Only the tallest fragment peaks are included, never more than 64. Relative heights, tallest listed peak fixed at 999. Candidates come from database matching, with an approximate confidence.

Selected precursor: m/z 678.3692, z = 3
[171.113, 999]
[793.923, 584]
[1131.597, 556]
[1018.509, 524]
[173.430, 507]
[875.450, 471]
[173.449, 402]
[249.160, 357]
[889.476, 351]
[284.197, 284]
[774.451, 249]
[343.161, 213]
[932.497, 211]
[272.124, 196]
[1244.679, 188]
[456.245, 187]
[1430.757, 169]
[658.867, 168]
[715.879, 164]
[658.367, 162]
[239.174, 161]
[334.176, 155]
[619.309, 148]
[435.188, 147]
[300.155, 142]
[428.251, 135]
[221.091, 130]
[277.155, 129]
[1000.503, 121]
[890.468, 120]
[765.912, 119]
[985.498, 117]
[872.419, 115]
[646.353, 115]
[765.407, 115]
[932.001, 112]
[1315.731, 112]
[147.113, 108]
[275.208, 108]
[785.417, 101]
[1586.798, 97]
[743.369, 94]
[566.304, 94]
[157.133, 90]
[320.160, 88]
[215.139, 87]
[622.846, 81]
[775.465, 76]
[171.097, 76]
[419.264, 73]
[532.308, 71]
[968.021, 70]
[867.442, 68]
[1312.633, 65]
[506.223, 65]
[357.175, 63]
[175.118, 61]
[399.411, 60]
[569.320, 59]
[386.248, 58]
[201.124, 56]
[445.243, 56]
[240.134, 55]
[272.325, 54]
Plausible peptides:
1. VALYGVDALIEDKNEQKK | firm
PTMs: none | Monoisotopic mass: 2032.0841 Da | Precursor error: +0.8 ppm | Backbone bonds with an ion: 15 of 17 | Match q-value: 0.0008 | Taxon: Clostridioides difficile
Explained peaks:
147.113	y_1
171.113	b_2
221.091	internal YG
249.160	internal LY-CO
272.124	internal GVD
275.208	y_2
277.155	internal LY
284.197	b_3
300.155	internal DAL
320.160	internal YGV
334.176	internal LYG
343.161	internal GVDA
435.188	internal YGVD
445.243	y_7^2
532.308	y_4
566.304	y_9^2
622.846	y_10^2
646.353	y_5
658.367	y_11^2
658.867	y_11^2+i
715.879	y_12^2
765.407	y_13^2
765.912	y_13^2+i
774.451	y_6
785.417	y_14-NH3^2
793.923	y_14^2
875.450	y_15^2
889.476	y_7
932.001	y_16^2
932.497	y_16^2+i
1000.503	y_8-H2O
1018.509	y_8
1131.597	y_9
1244.679	y_10
1315.731	y_11
1430.757	y_12

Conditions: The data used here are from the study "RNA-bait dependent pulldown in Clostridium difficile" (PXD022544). Source species: Clostridioides difficile 630. Experimental condition: strain: 630; material: cell lysate; extract: RNA-bait pull-down eluate (streptavidin beads). Enzymatic digestion was performed using trypsin. MS2 spectra: HCD, acquired on Orbitrap Fusion.